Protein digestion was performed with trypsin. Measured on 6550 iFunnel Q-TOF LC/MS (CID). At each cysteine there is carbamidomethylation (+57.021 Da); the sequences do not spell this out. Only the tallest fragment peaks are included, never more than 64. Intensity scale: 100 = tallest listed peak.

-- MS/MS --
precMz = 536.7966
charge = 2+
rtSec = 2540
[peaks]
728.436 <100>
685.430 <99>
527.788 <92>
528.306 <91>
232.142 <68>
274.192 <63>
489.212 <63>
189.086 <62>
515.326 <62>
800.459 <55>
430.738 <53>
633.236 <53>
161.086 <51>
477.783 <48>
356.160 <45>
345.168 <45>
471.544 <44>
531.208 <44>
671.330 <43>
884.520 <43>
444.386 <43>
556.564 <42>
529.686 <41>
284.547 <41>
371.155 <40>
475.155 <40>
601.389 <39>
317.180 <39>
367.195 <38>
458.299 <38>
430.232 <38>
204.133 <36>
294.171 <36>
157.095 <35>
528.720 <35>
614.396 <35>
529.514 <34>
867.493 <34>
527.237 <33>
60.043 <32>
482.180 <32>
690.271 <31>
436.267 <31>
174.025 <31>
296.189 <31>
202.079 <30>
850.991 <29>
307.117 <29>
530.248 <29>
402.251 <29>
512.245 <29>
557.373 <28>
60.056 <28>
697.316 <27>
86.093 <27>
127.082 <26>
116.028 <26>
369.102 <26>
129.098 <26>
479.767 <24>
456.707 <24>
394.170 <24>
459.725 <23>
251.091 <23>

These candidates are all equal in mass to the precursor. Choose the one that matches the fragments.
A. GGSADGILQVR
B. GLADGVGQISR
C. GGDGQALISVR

Chosen: A (GGSADGILQVR). Matched b and y ions by option: 6 for A, 0 for B and 2 for C.

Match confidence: 0.90
Annotation:
m/z 60.043: immonium S
m/z 202.079: b3
m/z 479.767: y9++
m/z 515.326: y4
m/z 527.788: precursor-H2O++
m/z 671.330: b8
m/z 685.430: y6
m/z 800.459: y7